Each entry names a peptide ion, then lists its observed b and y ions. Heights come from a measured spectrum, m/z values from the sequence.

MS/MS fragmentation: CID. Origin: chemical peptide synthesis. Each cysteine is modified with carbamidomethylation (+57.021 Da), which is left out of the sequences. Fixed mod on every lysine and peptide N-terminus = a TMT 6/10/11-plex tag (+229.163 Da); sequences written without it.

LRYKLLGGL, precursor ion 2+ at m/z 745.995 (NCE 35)
343.2543	60	b1
472.3130	20	y5
496.8207	10	y7++
499.3554	110	b2
510.3419	240	b4++
566.8840	450	b5++
574.8713	60	y8++
623.4260	719	b6++
651.9368	380	b7++
662.4187	30	b3
680.4474	999	b8++
829.5709	90	y6
992.6342	230	y7
1019.6766	30	b4
1132.7606	50	b5
1148.7354	60	y8
1245.8447	20	b6

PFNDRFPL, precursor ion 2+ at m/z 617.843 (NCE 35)
229.1547	190	y2
376.2231	70	y3
381.2007	10	y6++
430.2348	999	b5++
474.2914	120	b2
503.7690	350	b6++
532.3242	759	y4
552.2954	360	b7++
588.3343	130	b3
647.3511	40	y5
703.3613	809	b4
761.3940	60	y6
859.4623	80	b5
908.4625	60	y7
1006.5308	150	b6

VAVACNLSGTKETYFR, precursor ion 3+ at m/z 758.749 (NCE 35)
322.1874	17	y2
329.2386	183	b1
400.2757	266	b2
485.2507	50	y3
499.3441	283	b3
536.8030	33	y6++
570.3813	250	b4
586.2984	333	y4
587.3269	166	y7++
615.8376	67	y8++
659.3536	266	y9++
715.3409	100	y5
715.8957	250	y10++
730.4119	216	b5
772.9172	67	y11++
780.4526	133	b11++
844.4548	533	b6
852.9325	200	y12++
888.4510	433	y13++
895.4977	117	b13++
937.9852	333	y14++
957.5389	216	b7
973.5038	999	y15++
977.0294	117	b14++
1044.5709	67	b8
1050.5636	483	b15++
1072.5989	67	y6
1101.5924	33	b9
1173.6465	33	y7
1202.6400	33	b10
1230.6680	83	y8
1317.7001	117	y9
1430.7841	17	y10
1544.8270	17	y11
1789.9883	17	b13

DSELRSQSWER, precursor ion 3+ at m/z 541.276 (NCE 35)
175.1190	48	y1
304.1616	9	y2
345.1971	70	b1
415.7321	39	b5++
432.2292	48	b2
459.2481	9	b6++
474.7359	9	y7++
490.2408	18	y3
523.2774	26	b7++
531.2780	999	y8++
561.2718	438	b3
566.7935	48	b8++
577.2729	48	y4
595.7993	9	y9++
639.3153	206	y10++
659.8331	105	b9++
674.3558	26	b4
705.3315	22	y5
724.3544	421	b10++
792.3635	75	y6

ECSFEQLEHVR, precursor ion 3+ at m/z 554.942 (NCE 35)
175.1190	130	y1
206.1268	60	y3++
270.6481	10	y4++
274.1874	210	y2
327.1901	110	y5++
359.2128	20	b1
391.2194	110	y6++
411.2463	539	y3
455.7407	130	y7++
519.2435	200	b2
529.2749	60	y8++
540.2889	999	y4
606.2755	659	b3
653.3729	739	y5
695.3190	500	b9++
744.8531	260	b10++
753.3439	749	b4
781.4315	430	y6
882.3865	410	b5
910.4741	200	y7
1010.4451	320	b6
1123.5292	20	b7
1252.5718	70	b8